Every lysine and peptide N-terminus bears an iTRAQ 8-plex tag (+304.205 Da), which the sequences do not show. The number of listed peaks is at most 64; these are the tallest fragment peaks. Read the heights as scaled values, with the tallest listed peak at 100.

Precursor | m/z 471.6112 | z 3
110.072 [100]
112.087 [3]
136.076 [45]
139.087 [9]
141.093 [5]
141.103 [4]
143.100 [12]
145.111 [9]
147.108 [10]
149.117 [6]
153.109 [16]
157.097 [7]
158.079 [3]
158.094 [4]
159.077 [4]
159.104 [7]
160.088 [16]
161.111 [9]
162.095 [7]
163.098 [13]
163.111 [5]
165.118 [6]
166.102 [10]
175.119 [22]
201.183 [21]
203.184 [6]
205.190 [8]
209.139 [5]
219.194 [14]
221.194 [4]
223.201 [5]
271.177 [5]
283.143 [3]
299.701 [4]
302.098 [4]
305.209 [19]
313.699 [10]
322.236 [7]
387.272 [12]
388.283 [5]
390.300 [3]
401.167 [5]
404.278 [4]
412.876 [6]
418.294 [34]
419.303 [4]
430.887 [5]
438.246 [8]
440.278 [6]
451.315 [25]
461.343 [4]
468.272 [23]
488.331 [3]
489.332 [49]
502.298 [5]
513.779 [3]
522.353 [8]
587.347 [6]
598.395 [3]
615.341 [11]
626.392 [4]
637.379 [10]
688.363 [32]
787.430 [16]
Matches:
1. LAHVGEDVIR | 0.99
PTMs: only the fixed ones
Molecular formula: C55[13C]7H105N18[15N]O18
Precursor mass error: +1.9 ppm
Bond coverage: 7 of 9
Residues the ladder does not order: G5-E6, V8-I9
Ion assignments:
175.119 → y1
387.272 → y3
502.298 → y4
688.363 → y6
787.430 → y7
418.294 → b1
489.332 → b2
626.392 → b3
313.699 → b3^2+
513.779 → b7^2+
158.094 → y1-NH3
271.177 → y2-NH3
390.300 → a1
461.343 → a2
598.395 → a3
157.097 → int VG
302.098 → int GED
401.167 → int VGED
110.072 → H immonium
112.087 → R-NH3 immonium

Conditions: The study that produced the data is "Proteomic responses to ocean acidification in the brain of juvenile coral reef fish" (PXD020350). Species: Acanthochromis polyacanthus. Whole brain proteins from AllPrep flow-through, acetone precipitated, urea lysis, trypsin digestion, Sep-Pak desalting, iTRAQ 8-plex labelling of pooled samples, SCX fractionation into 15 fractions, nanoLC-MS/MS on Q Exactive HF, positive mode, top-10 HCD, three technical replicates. Experimental condition: material: whole brain; time: juvenile, 5 weeks old; extract: protein, tryptic peptides, SCX fractionated; mixed channels: control and elevated CO2 (short-term, long-term, inter-generational) for sensitive and tolerant parental phenotypes. Protease used: trypsin. Data were collected on Q Exactive HF.